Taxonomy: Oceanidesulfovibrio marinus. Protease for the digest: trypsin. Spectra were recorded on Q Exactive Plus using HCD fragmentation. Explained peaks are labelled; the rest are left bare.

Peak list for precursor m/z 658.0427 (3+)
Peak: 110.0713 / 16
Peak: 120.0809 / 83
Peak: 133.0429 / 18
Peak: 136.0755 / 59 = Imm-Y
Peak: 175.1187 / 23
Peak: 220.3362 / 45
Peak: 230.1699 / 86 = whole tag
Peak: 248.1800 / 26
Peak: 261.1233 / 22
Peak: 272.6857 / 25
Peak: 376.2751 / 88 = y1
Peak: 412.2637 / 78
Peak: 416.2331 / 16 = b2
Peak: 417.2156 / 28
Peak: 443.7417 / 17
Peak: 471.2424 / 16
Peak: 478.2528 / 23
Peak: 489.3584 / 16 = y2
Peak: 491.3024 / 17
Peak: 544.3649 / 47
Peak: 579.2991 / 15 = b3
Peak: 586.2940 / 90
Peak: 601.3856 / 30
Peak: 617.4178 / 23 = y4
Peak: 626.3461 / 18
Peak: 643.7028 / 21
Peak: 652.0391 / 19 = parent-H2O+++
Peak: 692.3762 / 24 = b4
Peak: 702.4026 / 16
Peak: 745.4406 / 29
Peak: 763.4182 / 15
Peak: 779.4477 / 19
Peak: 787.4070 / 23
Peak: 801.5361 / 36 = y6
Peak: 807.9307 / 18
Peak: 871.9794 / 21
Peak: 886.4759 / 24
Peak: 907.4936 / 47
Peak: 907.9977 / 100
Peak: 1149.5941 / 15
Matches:
#1 (tmt)-GEYLLGTADALGALK(tmt) + a sodium ion in place of a proton (+21.982 Da) (site open) 90%
Source protein: Response regulator (DQK91_00685, A0A6P1ZPK3)
Organism: Oceanidesulfovibrio marinus